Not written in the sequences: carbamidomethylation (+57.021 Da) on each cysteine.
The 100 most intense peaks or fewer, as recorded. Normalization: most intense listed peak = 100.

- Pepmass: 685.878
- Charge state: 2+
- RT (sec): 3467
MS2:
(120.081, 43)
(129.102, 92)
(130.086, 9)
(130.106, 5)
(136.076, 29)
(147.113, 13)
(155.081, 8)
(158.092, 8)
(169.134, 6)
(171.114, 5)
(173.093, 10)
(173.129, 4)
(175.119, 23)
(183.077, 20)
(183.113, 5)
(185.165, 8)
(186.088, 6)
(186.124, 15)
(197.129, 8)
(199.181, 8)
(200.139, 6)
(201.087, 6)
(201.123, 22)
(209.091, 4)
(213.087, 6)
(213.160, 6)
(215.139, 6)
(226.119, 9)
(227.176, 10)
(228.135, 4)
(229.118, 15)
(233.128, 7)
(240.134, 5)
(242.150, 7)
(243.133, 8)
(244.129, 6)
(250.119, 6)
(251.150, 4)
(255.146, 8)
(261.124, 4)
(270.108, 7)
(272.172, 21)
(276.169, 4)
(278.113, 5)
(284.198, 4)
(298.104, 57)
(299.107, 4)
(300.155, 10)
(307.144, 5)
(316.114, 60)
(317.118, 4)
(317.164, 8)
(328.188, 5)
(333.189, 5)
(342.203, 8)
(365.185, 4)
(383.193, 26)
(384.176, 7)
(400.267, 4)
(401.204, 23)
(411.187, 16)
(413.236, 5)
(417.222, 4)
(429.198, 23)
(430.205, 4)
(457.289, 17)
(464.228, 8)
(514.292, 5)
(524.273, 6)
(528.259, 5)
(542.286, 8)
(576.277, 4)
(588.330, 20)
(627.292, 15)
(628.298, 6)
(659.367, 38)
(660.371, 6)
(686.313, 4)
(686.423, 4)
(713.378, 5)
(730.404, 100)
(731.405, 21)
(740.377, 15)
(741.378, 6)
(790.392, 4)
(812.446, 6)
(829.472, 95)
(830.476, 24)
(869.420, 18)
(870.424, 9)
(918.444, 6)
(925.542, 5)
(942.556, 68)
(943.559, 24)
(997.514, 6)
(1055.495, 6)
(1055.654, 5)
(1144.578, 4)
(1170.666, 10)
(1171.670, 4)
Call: EADILVAAMGKPR (very high)
PTMs: none; Molecular formula: C59H103N17O18S; Calculated mass: 1369.7388 Da; Matched intensity: 63%; Cleavages seen: 11 of 12; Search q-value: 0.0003
Fragment assignments:
- y1-NH3, 158.092
- int. VA, 171.114
- a2, 173.093
- y1, 175.119
- b2-H2O, 183.077
- int. LV-CO, 185.165
- int. GK, 186.124
- int. IL-CO, 199.181
- b2, 201.087
- int. DI-CO, 201.123
- int. LV, 213.160
- int. IL, 227.176
- int. DI, 229.118
- int. VAA, 242.150
- y2-NH3, 255.146
- y2, 272.172
- int. LVA, 284.198
- b3-H2O, 298.104
- b3-H2O isotope, 299.107
- int. ADI, 300.155
- b3, 316.114
- b3 isotope, 317.118
- int. MGK, 317.164
- int. DIL, 342.203
- y3, 400.267
- a4, 401.204
- b4-H2O, 411.187
- b4, 429.198
- b4 isotope, 430.205
- y4, 457.289
- a5, 514.292
- b5-H2O, 524.273
- b5, 542.286
- y5, 588.330
- y6, 659.367
- y6 isotope, 660.371
- y7-NH3, 713.378
- y7, 730.404
- y7 isotope, 731.405
- y8-NH3, 812.446
- y8, 829.472
- y8 isotope, 830.476
- y9, 942.556
- y9 isotope, 943.559
- y11, 1170.666
- y11 isotope, 1171.670

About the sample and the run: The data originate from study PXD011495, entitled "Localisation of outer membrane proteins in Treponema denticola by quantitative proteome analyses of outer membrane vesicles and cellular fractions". Organism(s): Treponema denticola ATCC 35405. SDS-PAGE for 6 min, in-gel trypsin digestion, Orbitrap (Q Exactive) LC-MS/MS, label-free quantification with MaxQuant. The sample: strain: ATCC 35405. For digestion, trypsin was used. Fragmentation: HCD; instrument: Q Exactive.